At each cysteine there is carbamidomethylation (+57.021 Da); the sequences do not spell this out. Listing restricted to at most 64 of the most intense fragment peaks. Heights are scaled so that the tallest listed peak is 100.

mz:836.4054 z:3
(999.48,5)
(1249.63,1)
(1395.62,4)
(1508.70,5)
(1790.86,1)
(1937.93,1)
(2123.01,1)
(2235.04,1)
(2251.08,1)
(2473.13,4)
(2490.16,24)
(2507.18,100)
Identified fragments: 999.48 (y8) | 1249.63 (y10) | 1395.62 (b11) | 1508.70 (b12)
Potential peptides:
1) EQQNAFYEILHLPNLNEEQR + a sodium ion in place of a proton (+21.982 Da) (site open) (weak, 40%)
Neutral mass: 2506.194 Da

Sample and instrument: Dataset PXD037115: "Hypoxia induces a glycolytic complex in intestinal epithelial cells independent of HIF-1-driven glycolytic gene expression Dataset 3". Taxonomy: Homo sapiens. Experimental condition: strain: Caco-2; material: cells. Cleavage enzyme: trypsin. What were the spectra measured on? Q Exactive. Processing: isotope clusters collapsed and converted to charge 1; other peaks left as measured.